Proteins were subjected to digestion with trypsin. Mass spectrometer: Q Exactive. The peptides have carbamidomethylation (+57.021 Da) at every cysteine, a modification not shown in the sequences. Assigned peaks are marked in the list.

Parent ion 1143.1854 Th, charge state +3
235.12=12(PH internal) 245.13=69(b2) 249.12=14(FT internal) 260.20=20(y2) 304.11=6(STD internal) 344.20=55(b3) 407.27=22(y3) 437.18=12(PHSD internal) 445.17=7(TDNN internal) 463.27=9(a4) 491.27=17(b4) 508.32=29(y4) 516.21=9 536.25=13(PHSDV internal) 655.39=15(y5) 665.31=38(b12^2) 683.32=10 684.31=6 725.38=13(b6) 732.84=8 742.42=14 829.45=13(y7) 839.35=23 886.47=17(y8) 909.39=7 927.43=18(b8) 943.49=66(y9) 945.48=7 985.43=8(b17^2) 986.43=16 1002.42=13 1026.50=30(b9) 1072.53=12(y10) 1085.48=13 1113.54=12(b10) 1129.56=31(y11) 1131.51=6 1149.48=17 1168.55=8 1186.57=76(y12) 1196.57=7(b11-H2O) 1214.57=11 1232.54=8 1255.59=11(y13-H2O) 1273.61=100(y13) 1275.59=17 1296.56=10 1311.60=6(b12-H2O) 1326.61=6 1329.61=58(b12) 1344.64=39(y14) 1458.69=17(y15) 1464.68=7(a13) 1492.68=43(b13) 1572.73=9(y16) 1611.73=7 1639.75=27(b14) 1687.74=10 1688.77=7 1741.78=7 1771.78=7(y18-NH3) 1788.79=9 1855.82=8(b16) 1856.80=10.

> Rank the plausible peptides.
1) PFVFPHSDVSTDYFTDNNASGGEGGSSFTFIK (prob. 99%)

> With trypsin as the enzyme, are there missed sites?
Count: 0.

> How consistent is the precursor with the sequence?
The calculated m/z equals 1143.1845; accordingly, the error equals +0.8 ppm.

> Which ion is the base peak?
That's y13 at m/z 1273.61, in other words the last 13 residues (SGGEGGSSFTFIK), charge 1+.